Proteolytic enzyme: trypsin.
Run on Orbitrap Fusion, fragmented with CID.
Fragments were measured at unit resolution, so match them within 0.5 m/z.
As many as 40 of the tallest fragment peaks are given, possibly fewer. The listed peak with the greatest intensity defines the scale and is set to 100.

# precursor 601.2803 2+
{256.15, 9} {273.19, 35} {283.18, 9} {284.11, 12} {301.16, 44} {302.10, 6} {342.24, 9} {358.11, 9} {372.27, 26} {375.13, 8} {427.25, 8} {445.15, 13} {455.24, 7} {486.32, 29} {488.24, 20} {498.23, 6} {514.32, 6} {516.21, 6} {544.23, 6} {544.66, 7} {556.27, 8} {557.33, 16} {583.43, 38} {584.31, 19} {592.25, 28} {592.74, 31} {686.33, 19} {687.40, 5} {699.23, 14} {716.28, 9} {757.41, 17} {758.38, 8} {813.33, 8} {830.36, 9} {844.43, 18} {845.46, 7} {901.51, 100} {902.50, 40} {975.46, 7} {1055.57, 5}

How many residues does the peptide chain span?
11 residues.

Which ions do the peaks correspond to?
a2 (273.19), b2-H2O (283.18), b2-NH3 (284.11), b2 (301.16), b3 (358.11), y3 (372.27), b4-H2O (427.25), b4 (445.15), y4 (486.32), a5 (488.24), b5-H2O (498.23), b5 (516.21), y10²⁺ (544.23), y5 (557.33), p-H2O²⁺ (592.25), y6 (686.33), y6+i (687.40), b7-NH3 (699.23), b7 (716.28), y7 (757.41), y7+i (758.38), b8-NH3 (813.33), b8 (830.36), y8 (844.43), y8+i (845.46), y9 (901.51), y9+i (902.50), b10 (1055.57)

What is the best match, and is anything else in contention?
NWGSAEANPQK
Probability: 99%
Other contenders: none

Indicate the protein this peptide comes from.
YABBY protein C-terminal domain-containing protein (AB1Y20_002657, A0AB34J975), residues 299 to 309.